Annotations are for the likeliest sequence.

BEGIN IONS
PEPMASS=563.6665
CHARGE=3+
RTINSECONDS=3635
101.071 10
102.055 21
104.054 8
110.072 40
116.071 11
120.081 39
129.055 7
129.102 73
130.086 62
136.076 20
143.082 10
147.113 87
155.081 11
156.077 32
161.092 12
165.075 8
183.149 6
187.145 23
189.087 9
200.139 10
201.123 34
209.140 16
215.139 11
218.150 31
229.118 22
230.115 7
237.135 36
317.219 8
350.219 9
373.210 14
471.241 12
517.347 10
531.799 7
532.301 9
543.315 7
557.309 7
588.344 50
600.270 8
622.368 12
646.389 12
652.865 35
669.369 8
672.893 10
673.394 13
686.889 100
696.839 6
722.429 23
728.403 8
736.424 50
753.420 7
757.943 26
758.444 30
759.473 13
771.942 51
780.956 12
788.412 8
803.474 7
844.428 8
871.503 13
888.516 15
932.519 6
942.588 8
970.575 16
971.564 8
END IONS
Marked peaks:
147.11 y1
218.15 y2
317.22 y3
673.39 y6
622.37 b11^2
686.89 b12^2
736.42 b13^2
771.94 b14^2
129.10 y1-H2O
130.09 y1-NH3
200.14 y2-H2O
201.12 y2-NH3
557.31 b10-NH3^2
102.06 E immonium
136.08 Y immonium
Assignment: GYRLAIVSRNLEVAK
ID confidence: 90%
Explained intensity: 44%
Cleavages seen: 5 of 14
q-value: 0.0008
Organism: Mus musculus
Precursor neutral mass: 1687.978 Da

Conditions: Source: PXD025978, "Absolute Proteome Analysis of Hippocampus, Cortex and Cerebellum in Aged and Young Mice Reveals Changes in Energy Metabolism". Derived from Mus musculus. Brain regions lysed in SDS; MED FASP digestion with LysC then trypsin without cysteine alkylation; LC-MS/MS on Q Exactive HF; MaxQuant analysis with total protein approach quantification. Conditions of this sample: strain: C57BL/10J; extract: SDS lysate, MED FASP LysC and trypsin digest. The enzyme used for digestion was trypsin. Tandem mass spectra were obtained on Q Exactive HF by means of HCD fragmentation.